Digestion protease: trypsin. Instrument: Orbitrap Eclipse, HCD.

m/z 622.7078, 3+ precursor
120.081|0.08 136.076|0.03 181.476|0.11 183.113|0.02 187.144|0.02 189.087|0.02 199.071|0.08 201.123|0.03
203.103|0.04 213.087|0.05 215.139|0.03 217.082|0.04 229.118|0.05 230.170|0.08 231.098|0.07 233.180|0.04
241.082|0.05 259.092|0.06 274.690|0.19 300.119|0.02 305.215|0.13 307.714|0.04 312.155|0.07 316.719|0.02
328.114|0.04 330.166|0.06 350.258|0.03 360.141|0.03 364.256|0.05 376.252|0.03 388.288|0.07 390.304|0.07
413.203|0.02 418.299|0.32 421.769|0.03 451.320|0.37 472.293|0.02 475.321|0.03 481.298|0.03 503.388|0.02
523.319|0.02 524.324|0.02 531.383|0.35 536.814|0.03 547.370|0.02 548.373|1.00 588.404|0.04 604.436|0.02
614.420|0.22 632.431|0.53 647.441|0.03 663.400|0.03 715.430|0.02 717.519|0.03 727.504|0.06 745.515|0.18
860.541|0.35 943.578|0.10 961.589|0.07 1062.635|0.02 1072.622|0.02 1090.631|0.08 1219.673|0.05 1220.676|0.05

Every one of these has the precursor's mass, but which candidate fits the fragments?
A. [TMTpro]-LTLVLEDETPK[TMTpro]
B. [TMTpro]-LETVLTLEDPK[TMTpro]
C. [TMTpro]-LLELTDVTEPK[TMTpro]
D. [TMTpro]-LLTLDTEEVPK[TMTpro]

[TMTpro]-LLTLDTEEVPK[TMTpro], listed as D. The b and y ions that match come to 5 for A, 7 for B, 5 for C and 12 for D.

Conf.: firm
Interpreted peaks: internal LT-CO at 187.144, internal DT-CO at 189.087, internal DT-H2O at 199.071, internal LD-CO at 201.123, internal TE-CO at 203.103, internal TE-H2O at 213.087, internal LT at 215.139, internal DT at 217.082, internal LD at 229.118, internal TE at 231.098, internal EE-H2O at 241.082, internal EE at 259.092, y2++ at 274.690, tag ion at 305.215, internal TLD-H2O at 312.155, internal TLD at 330.166, internal TEE at 360.141, a1 at 390.304, b1 at 418.299, y1 at 451.320, a2 at 503.388, b2 at 531.383, y2 at 548.373, a3 at 604.436, b3-H2O at 614.420, b3 at 632.431, y3 at 647.441, a4 at 717.519, b4-H2O at 727.504, b4 at 745.515, b5 at 860.541, b6-H2O at 943.578, b6 at 961.589, a7 at 1062.635, b7-H2O at 1072.622, b7 at 1090.631, b8 at 1219.673, b8 iso1 at 1220.676